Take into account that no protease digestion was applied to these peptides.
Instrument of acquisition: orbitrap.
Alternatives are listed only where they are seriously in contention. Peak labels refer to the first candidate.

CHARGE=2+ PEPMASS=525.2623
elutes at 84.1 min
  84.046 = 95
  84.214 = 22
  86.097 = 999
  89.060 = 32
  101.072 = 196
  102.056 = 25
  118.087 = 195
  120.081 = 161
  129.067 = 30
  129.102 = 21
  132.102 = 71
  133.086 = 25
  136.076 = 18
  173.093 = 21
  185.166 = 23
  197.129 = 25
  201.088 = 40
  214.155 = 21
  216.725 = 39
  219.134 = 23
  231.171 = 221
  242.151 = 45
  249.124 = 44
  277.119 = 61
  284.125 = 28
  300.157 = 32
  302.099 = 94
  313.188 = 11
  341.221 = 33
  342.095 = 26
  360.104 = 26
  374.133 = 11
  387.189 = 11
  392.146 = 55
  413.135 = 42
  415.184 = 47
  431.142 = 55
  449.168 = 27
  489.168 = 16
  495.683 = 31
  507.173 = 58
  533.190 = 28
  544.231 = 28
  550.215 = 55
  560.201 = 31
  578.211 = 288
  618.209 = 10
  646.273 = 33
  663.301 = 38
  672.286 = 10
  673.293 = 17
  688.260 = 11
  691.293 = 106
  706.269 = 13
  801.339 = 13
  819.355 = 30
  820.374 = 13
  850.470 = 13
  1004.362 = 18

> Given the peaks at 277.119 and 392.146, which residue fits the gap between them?
Gap 115.027: aspartate (D), residue mass 115.027.

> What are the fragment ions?
y1 +V: 118.087
y2 +L: 231.171
b2 +FE: 277.119
b3 +D: 392.146
b4 +D: 507.173
b5 +A: 578.211
b6 +I: 691.293
b7 +Q: 819.355
y3-H2O: 341.221
b3-H2O: 374.133
b4-H2O: 489.168
b5-H2O: 560.201
b7-H2O: 801.339
a2: 249.124
a5: 550.215
a6: 663.301
IQ-CO internal: 214.155
IQ internal: 242.151
DAI internal: 300.157
DDA internal: 302.099
AIQ internal: 313.188
EDD-H2O internal: 342.095
EDD internal: 360.104
DDAI internal: 415.184
EDDA internal: 431.142
immonium E-H2O: 84.046
immonium L/I: 86.097
immonium Q: 101.072
immonium E: 102.056
immonium F: 120.081

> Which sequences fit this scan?
#1 FEDDAIQLV - 0.99

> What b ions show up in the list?
b2, b3, b4, b5, b6 and b7.